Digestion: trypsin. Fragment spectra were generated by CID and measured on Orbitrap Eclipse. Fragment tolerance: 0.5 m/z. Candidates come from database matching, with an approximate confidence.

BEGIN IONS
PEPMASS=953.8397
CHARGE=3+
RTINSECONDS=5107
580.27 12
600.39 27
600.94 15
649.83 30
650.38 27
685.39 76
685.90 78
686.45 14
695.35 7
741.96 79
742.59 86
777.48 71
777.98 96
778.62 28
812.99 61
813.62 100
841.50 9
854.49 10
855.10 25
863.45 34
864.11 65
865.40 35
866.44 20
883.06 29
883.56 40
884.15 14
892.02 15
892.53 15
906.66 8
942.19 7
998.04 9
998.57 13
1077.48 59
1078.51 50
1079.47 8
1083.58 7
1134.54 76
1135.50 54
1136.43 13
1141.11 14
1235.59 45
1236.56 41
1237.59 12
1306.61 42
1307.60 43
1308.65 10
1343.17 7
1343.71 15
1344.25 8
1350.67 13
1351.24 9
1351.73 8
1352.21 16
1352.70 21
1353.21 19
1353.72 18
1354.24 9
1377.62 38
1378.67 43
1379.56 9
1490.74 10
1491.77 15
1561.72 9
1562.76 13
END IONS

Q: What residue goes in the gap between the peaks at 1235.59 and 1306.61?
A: Gap: 71.02 | Match: alanine (A) | Residue mass: 71.04

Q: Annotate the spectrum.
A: 580.27 = y4, 600.39 = b5²⁺, 649.83 = b6²⁺, 685.90 = b7²⁺, 695.35 = y5, 741.96 = b8²⁺, 777.48 = b9²⁺, 812.99 = b10²⁺, 854.49 = b11-H2O²⁺, 863.45 = b11²⁺, 865.40 = y7, 866.44 = y7 13C, 883.06 = b12-H2O²⁺, 892.02 = b12²⁺, 906.66 = b3-NH3, 1077.48 = y9, 1078.51 = y9 13C, 1083.58 = b16²⁺, 1134.54 = y10, 1135.50 = y10 13C, 1141.11 = b17²⁺, 1235.59 = y11, 1236.56 = y11 13C, 1306.61 = y12, 1307.60 = y12 13C, 1343.17 = b20²⁺, 1352.70 = b7-NH3, 1377.62 = y13, 1490.74 = y14, 1561.72 = y15

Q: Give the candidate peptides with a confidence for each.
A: (tmtpro)-K(tmtpro)EGFEVAIAATGPDGLDEFER
Match probability: 0.99
Other contenders: none in contention